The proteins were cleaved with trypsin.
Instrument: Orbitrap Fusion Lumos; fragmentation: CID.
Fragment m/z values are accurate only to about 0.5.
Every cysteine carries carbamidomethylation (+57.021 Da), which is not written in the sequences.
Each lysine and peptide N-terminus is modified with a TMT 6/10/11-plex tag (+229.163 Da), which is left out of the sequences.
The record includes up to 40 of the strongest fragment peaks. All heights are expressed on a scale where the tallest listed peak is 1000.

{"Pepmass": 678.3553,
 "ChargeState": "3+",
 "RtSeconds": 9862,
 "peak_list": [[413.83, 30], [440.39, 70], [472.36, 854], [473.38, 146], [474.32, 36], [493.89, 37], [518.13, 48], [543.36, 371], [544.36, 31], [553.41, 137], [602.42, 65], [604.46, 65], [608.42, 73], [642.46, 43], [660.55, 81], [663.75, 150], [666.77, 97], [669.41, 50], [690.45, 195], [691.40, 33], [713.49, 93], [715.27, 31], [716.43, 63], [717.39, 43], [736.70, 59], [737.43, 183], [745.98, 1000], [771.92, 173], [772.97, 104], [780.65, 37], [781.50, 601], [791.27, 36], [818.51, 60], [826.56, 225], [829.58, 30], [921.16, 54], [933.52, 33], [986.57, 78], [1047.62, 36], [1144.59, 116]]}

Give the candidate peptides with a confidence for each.
#1 PIICICNDQFAPSLR, 99%

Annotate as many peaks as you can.
745.98 [b(10)++] | 472.36 [y(4)] | 781.50 [b(11)++] | 543.36 [y(5)] | 826.56 [b(5)] | 690.45 [y(6)] | 473.38 [y(4) isotope] | 553.41 [b(3)] | 713.49 [b(4)] | 986.57 [b(6)] | 608.42 [b(8)++] | 440.39 [b(2)] | 604.46 [y(10)++] | 818.51 [y(7)] | 921.16 [b(14)-H2O++] | 1047.62 [y(9)] | 933.52 [y(8)] | 691.40 [y(6) isotope] | 544.36 [y(5) isotope]